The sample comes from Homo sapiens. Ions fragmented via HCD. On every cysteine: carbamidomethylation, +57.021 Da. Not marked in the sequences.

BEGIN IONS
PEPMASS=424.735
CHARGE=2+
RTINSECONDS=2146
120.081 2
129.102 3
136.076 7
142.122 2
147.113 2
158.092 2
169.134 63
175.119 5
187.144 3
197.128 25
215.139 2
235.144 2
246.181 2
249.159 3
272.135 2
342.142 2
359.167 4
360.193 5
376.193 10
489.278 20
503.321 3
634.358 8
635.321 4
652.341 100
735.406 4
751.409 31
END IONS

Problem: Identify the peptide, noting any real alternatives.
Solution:
  PVYLSNR 99%

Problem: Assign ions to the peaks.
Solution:
- y5, 652.341
- a2, 169.134
- y6, 751.409
- b2, 197.128
- y4, 489.278
- y3, 376.193
- immonium Y, 136.076
- y1, 175.119
- b3, 360.193
- y3-NH3, 359.167
- y2-NH3, 272.135
- y1-NH3, 158.092